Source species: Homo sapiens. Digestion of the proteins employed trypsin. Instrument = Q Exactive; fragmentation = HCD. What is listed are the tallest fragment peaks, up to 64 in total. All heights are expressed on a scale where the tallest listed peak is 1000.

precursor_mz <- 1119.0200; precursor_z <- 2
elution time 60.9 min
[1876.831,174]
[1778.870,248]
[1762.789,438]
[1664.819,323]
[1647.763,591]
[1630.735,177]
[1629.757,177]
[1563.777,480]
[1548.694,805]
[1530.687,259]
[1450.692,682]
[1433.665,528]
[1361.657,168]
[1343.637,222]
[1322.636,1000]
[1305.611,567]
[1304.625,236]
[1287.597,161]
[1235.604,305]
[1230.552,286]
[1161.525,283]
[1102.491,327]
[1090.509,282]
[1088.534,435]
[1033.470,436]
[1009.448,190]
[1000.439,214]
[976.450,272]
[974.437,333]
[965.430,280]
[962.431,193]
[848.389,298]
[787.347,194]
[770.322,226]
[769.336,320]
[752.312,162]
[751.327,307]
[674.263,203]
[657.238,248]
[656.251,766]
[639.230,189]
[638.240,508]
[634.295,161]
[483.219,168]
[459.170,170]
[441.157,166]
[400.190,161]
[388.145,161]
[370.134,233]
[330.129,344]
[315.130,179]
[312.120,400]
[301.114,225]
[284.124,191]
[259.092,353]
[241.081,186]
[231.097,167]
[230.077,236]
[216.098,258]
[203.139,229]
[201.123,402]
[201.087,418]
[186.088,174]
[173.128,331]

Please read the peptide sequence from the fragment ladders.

Precursor: m/z 1119.0200; charge: 2+; neutral mass: 2236.025 Da.

y ladder from the C-terminus, baseline water + proton = 19.018:
y2 203.139: +184.121 = a gap that may be A + L/I (this step gives no order)
y 1088.534: +885.395 = a stretch of undetermined residues
y 1235.604: +147.070 = F
y 1322.636: +87.032 = S
y 1450.692: +128.056 = Q
y 1563.777: +113.085 = L/I
y 1664.819: +101.042 = T
y 1778.870: +114.051 = N
How far from the last y ion to MH+? 458.16 = a stretch of undetermined residues

Reading from the N-terminal end, the b series starts at a proton (1.007):
b2 259.092: +258.085 = a gap consistent with E + E
b3 330.129: +71.037 = A
b4 459.170: +129.041 = E
b6 674.263: +215.093 = a gap that may be N + T, or Q + S (this step gives no order)
b7 787.347: +113.084 = L/I
b 1305.611: +518.264 = a stretch of undetermined residues
b 1433.665: +128.054 = Q
b 1548.694: +115.029 = D
b 1647.763: +99.069 = V
b 1762.789: +115.026 = D
b 1876.831: +114.042 = N

The complement of y 1088.534 lies 156.11 from b 1305.611: R
The complement of y 203.139 lies 158.07 from b 1876.831: a gap that may be A + S, or G + T (this step gives no order)

The steps fix <258.085>AENTLQSFRQDVDN<158.07><184.121>, where a mass stands for residues that they leave open. Any L could be I.

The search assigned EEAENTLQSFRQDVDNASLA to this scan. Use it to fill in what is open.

258.085: EE, 258.085 by calculation
158.07: AS, 158.069 by calculation
184.121: LA, 184.121 by calculation
Peptide mass: 2236.024 Da (calculated).

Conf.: high, 99%
Assignments:
* 1322.64 = y12
* 1548.69 = b13
* 656.25 = b6-H2O
* 1450.69 = y13
* 1647.76 = b14
* 1305.61 = b11
* 1433.67 = b12
* 1563.78 = y14
* 1762.79 = b15
* 1088.53 = y10
* 201.09 = internal EA
* 201.12 = internal SL
* 312.12 = b3-H2O
* 259.09 = b2
* 330.13 = b3
* 974.44 = b17(2+)
* 173.13 = internal SL-CO
* 1664.82 = y15
* 769.34 = b7-H2O
* 1235.60 = y11
* 965.43 = b17-H2O(2+)
* 1530.69 = b13-H2O
* 216.10 = internal NT
* 1778.87 = y16
* 657.24 = b6-NH3
* 230.08 = internal DN
* 1304.63 = y12-H2O
* 203.14 = y2
* 770.32 = b7-NH3
* 301.11 = internal DNA
* 674.26 = b6
* 787.35 = b7
* 1009.45 = b18-NH3(2+)
* 241.08 = b2-H2O
* 315.13 = internal AEN
* 1629.76 = b14-H2O
* 1630.74 = b14-NH3
* 186.09 = internal NA
* 1876.83 = b16
* 459.17 = b4
* 231.10 = a2
* 388.15 = internal DNAS
* 1287.60 = b11-H2O